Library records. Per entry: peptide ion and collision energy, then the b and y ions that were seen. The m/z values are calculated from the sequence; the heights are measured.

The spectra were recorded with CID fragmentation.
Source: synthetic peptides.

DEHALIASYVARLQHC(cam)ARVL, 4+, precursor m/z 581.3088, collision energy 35
mz[194.139] = 0.1 "y3++"
mz[227.090] = 1.5 "b4++"
mz[231.170] = 0.5 "y2"
mz[245.077] = 2.3 "b2"
mz[252.471] = 0.2 "y6+++"
mz[295.157] = 0.5 "y7+++"
mz[309.673] = 2.8 "y5++"
mz[340.174] = 1.1 "b6++"
mz[375.693] = 1.0 "b7++"
mz[378.203] = 7.6 "y6++"
mz[382.136] = 9.2 "b3"
mz[384.885] = 0.4 "y9+++"
mz[387.271] = 1.9 "y3"
mz[408.565] = 0.5 "y10+++"
mz[419.209] = 2.6 "b8++"
mz[441.587] = 18.2 "y11+++"
mz[442.232] = 18.2 "y7++"
mz[453.173] = 9.3 "b4"
mz[458.309] = 12.0 "y4"
mz[480.593] = 1.6 "b13+++"
mz[495.942] = 25.5 "y12+++"
mz[498.774] = 1.9 "y8++"
mz[500.740] = 4.3 "b9++"
mz[523.279] = 0.9 "b14+++"
mz[524.952] = 43.8 "y13+++"
mz[548.631] = 75.1 "y14+++"
mz[550.275] = 4.5 "b10++"
mz[566.257] = 17.8 "b5"
mz[568.965] = 14.3 "b15+++"
mz[576.825] = 0.3 "y9++"
mz[585.793] = 0.2 "b11++"
mz[586.326] = 4.9 "y15+++"
mz[612.343] = 48.0 "y10++"
mz[618.339] = 23.5 "y5"
mz[661.877] = 100.0 "y11++"
mz[663.844] = 8.3 "b12++"
mz[679.341] = 18.0 "b6"
mz[693.386] = 33.2 "y18+++"
mz[720.386] = 4.9 "b13++"
mz[731.044] = 7.5 "b19+++"
mz[736.400] = 1.5 "y19+++"
mz[743.409] = 52.5 "y12++"
mz[750.378] = 16.8 "b7"
mz[755.398] = 6.6 "y6"
mz[784.415] = 10.3 "b14++"
mz[786.925] = 63.3 "y13++"
mz[822.444] = 38.5 "y14++"
mz[837.410] = 10.2 "b8"
mz[852.944] = 3.2 "b15++"
mz[878.986] = 7.2 "y15++"
mz[883.457] = 0.8 "y7"
mz[935.528] = 2.8 "y16++"
mz[968.478] = 0.1 "b17++"
mz[971.046] = 0.3 "y17++"
mz[996.541] = 0.4 "y8"
mz[1000.473] = 2.5 "b9"
mz[1046.529] = 0.1 "b18++"
mz[1099.542] = 0.6 "b10"
mz[1170.579] = 0.2 "b11"
mz[1326.680] = 0.1 "b12"
mz[1439.764] = 0.1 "b13"
mz[1567.823] = 0.1 "b14"

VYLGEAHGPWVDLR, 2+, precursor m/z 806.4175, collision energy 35
mz[263.139] = 3.6 "b2"
mz[288.203] = 68.0 "y2"
mz[376.223] = 1.6 "b3"
mz[385.695] = 0.3 "b7++"
mz[403.230] = 7.8 "y3"
mz[414.206] = 0.3 "b8++"
mz[433.245] = 1.1 "b4"
mz[490.259] = 5.2 "y8++"
mz[502.298] = 3.4 "y4"
mz[525.778] = 3.1 "y9++"
mz[562.287] = 2.8 "b5"
mz[590.299] = 2.5 "y10++"
mz[605.306] = 3.2 "b11++"
mz[618.810] = 18.9 "y11++"
mz[633.324] = 6.1 "b6"
mz[662.820] = 0.8 "b12++"
mz[675.352] = 42.9 "y12++"
mz[688.378] = 2.3 "y5"
mz[719.362] = 0.1 "b13++"
mz[756.883] = 12.6 "y13++"
mz[770.383] = 44.5 "b7"
mz[785.430] = 32.6 "y6"
mz[827.405] = 17.8 "b8"
mz[842.452] = 100.0 "y7"
mz[924.457] = 0.7 "b9"
mz[979.511] = 61.9 "y8"
mz[1050.548] = 31.3 "y9"
mz[1110.537] = 3.8 "b10"
mz[1179.591] = 5.0 "y10"
mz[1209.605] = 11.6 "b11"
mz[1236.612] = 15.0 "y11"
mz[1324.632] = 97.4 "b12"
mz[1349.696] = 5.5 "y12"
mz[1437.716] = 4.2 "b13"
mz[1512.759] = 0.1 "y13"

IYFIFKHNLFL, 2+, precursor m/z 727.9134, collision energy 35
mz[277.155] = 19.5 "b2"
mz[279.170] = 8.5 "y2"
mz[386.229] = 0.4 "y6++"
mz[392.254] = 0.6 "y3"
mz[424.223] = 27.8 "b3"
mz[459.763] = 1.8 "y7++"
mz[475.268] = 0.8 "b7++"
mz[506.297] = 1.4 "y4"
mz[516.305] = 4.4 "y8++"
mz[532.290] = 10.7 "b8++"
mz[537.307] = 6.5 "b4"
mz[588.832] = 42.0 "b9++"
mz[589.840] = 53.2 "y9++"
mz[643.356] = 11.3 "y5"
mz[662.366] = 100.0 "b10++"
mz[671.371] = 34.1 "y10++"
mz[684.376] = 8.7 "b5"
mz[771.451] = 16.0 "y6"
mz[812.471] = 0.8 "b6"
mz[918.520] = 32.7 "y7"
mz[949.529] = 2.3 "b7"
mz[1031.604] = 13.1 "y8"
mz[1063.572] = 8.4 "b8"
mz[1176.656] = 15.5 "b9"
mz[1178.672] = 18.9 "y9"
mz[1323.725] = 0.5 "b10"
mz[1341.735] = 0.3 "y10"

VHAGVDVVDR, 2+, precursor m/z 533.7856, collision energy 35
mz[175.119] = 4.4 "y1"
mz[237.135] = 45.5 "b2"
mz[290.146] = 4.2 "y2"
mz[290.148] = 4.2 "b6++"
mz[302.158] = 0.4 "y5++"
mz[308.172] = 17.7 "b3"
mz[365.193] = 2.6 "b4"
mz[380.203] = 0.1 "y7++"
mz[389.214] = 2.4 "y3"
mz[389.216] = 2.4 "b8++"
mz[446.730] = 0.9 "b9++"
mz[464.262] = 10.2 "b5"
mz[484.251] = 30.5 "y9++"
mz[488.283] = 10.7 "y4"
mz[579.289] = 6.6 "b6"
mz[603.310] = 13.0 "y5"
mz[678.357] = 2.8 "b7"
mz[702.378] = 4.4 "y6"
mz[759.400] = 34.5 "y7"
mz[777.425] = 1.9 "b8"
mz[830.437] = 100.0 "y8"
mz[892.452] = 8.5 "b9"
mz[967.496] = 0.4 "y9"

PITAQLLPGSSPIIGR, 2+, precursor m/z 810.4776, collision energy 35
mz[232.140] = 0.4 "y2"
mz[312.192] = 1.3 "b3"
mz[345.224] = 0.4 "y3"
mz[383.229] = 1.5 "b4"
mz[442.253] = 0.2 "y9++"
mz[458.309] = 0.1 "y4"
mz[511.287] = 5.5 "b5"
mz[555.338] = 3.4 "y11++"
mz[555.361] = 3.4 "y5"
mz[624.372] = 15.3 "b6"
mz[642.393] = 2.9 "y6"
mz[654.885] = 0.1 "y13++"
mz[705.409] = 0.7 "y14++"
mz[729.425] = 1.4 "y7"
mz[737.456] = 42.0 "b7"
mz[761.951] = 0.2 "y15++"
mz[786.447] = 2.4 "y8"
mz[834.508] = 0.7 "b8"
mz[883.500] = 100.0 "y9"
mz[891.530] = 1.1 "b9"
mz[978.562] = 2.6 "b10"
mz[996.584] = 21.1 "y10"
mz[1065.594] = 2.1 "b11"
mz[1109.668] = 7.5 "y11"
mz[1162.647] = 0.1 "b12"
mz[1237.726] = 5.4 "y12"
mz[1275.731] = 0.8 "b13"
mz[1308.763] = 1.3 "y13"
mz[1388.815] = 2.6 "b14"
mz[1409.811] = 1.8 "y14"
mz[1445.836] = 0.2 "b15"
mz[1522.895] = 0.1 "y15"

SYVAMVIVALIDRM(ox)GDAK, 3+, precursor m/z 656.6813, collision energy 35
mz[218.150] = 0.4 "y2"
mz[251.103] = 12.3 "b2"
mz[333.177] = 0.1 "y3"
mz[347.171] = 0.2 "y6++"
mz[350.171] = 5.9 "b3"
mz[390.198] = 0.1 "y4"
mz[404.685] = 0.4 "y7++"
mz[421.208] = 1.8 "b4"
mz[517.769] = 1.3 "y9++"
mz[552.249] = 1.0 "b5"
mz[553.287] = 1.5 "y10++"
mz[602.821] = 1.5 "y11++"
mz[693.335] = 0.8 "y6"
mz[708.898] = 8.1 "y13++"
mz[716.405] = 0.1 "b13++"
mz[764.401] = 0.5 "b7"
mz[774.418] = 13.3 "y14++"
mz[808.362] = 0.2 "y7"
mz[809.936] = 52.0 "y15++"
mz[859.471] = 100.0 "y16++"
mz[863.470] = 0.5 "b8"
mz[875.947] = 0.6 "b16++"
mz[911.466] = 0.3 "b17++"
mz[921.446] = 0.1 "y8"
mz[934.507] = 0.4 "b9"
mz[1034.530] = 0.1 "y9"
mz[1047.591] = 0.1 "b10"
mz[1105.567] = 0.1 "y10"
mz[1160.675] = 0.2 "b11"
mz[1416.788] = 0.1 "y13"